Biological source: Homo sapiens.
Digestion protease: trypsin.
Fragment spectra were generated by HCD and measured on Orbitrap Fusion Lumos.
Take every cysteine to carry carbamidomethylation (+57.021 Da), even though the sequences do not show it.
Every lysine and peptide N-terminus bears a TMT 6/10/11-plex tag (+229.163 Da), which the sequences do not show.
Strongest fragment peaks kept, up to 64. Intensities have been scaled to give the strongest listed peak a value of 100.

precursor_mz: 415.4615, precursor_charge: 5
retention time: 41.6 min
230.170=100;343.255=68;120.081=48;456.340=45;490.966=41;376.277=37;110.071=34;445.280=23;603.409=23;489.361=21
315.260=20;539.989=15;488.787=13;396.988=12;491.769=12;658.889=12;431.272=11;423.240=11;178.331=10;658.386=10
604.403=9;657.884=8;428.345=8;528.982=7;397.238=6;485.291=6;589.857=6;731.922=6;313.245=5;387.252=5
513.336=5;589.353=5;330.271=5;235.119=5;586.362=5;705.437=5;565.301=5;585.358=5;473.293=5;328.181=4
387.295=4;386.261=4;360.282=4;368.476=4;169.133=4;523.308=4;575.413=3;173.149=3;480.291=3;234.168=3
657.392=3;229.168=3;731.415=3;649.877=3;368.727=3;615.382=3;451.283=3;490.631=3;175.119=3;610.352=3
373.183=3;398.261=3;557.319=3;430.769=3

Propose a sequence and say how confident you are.
LIFHKDRTDLK (prob. 99%)

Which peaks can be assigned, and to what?
230.17 whole tag
343.26 b1
120.08 immonium F
456.34 b2
490.97 y8^3
376.28 y1
110.07 immonium H
445.28 y7^3
603.41 b3
489.36 y2
315.26 a1
539.99 y9^3
488.79 y6^2
431.27 y5^2
428.35 a2
528.98 b9^3
705.44 y4
473.29 internal-KD
575.41 a3
610.35 internal-HKD
373.18 internal-DRT